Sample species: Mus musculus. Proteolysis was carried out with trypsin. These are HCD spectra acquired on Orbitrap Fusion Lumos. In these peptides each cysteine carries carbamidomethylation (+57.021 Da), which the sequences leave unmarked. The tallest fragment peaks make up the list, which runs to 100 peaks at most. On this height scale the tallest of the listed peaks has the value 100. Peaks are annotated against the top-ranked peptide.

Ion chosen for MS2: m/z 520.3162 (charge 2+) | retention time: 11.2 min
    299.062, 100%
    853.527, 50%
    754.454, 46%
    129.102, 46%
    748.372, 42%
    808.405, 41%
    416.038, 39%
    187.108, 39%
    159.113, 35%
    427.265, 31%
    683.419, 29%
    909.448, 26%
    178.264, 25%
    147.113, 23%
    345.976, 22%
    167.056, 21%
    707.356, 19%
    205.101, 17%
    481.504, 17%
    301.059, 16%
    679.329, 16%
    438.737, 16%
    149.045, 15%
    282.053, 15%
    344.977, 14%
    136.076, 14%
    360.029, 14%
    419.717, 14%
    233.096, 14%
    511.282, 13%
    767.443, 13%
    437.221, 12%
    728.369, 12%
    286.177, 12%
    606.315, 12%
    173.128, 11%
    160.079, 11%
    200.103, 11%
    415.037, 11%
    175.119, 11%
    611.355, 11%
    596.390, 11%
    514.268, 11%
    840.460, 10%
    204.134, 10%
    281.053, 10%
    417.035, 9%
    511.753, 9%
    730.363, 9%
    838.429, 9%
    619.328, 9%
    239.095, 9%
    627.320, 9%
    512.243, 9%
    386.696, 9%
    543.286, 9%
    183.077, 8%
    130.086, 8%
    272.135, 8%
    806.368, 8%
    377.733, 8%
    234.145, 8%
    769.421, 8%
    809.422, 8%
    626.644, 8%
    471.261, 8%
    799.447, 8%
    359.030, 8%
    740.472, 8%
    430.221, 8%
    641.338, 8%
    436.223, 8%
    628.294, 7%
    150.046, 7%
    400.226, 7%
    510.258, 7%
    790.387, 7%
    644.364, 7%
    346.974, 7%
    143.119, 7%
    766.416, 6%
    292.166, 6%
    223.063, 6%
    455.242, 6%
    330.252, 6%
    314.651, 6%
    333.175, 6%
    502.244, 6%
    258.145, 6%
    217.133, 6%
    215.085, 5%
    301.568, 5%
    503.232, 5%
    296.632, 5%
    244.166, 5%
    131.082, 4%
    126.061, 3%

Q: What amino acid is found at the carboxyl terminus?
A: Lysine (K)

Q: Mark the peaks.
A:
147.113,y1 +K
596.390,y5
683.419,y6 +S
754.454,y7 +A
377.733,y7²⁺
853.527,y8 +V
427.265,y8²⁺
187.108,b2 +SV
286.177,b3 +V
129.102,y1-H2O
130.086,y1-NH3
159.113,a2
258.145,int VAS

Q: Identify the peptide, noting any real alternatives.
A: SVVASPRPVK
Conf.: 99%